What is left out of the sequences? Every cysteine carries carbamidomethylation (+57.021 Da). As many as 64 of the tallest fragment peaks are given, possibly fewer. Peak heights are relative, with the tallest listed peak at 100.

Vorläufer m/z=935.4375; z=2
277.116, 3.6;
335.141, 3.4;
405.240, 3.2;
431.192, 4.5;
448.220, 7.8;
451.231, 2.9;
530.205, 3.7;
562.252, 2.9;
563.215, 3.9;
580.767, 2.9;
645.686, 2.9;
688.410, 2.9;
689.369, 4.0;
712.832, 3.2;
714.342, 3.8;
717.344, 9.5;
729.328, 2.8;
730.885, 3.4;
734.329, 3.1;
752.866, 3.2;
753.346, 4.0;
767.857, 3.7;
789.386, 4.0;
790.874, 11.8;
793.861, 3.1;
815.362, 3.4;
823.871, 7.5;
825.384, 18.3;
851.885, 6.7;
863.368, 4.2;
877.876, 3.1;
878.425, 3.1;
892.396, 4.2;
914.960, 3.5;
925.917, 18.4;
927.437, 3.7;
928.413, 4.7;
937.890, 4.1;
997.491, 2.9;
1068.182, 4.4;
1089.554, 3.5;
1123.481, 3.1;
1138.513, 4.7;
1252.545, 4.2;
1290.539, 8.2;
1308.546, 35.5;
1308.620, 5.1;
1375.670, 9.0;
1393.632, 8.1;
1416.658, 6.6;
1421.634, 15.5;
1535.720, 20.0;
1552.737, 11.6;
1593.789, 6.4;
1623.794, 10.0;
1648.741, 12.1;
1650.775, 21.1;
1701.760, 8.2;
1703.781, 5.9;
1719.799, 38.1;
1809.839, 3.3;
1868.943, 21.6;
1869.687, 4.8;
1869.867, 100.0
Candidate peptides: {"FEVGEGIEKVETDFAAE": 0.55, "other": 0.45}
Marked peaks: 277.116: b2, 562.252: b5, 714.342: b7-18, 717.344: b13^2+, 790.874: b14^2+, 863.368: y8-18, 1138.513: y10, 1308.620: y12, 1416.658: b13-17, 1593.789: y15, 1869.867: precursor

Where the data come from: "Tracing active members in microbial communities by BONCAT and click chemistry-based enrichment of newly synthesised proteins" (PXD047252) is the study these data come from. The study's record names Saccharomyces cerevisiae and Escherichia coli str. K-12 substr. W3110. The digestion used trypsin. Which instrument? Bruker Daltonics timsTOF series.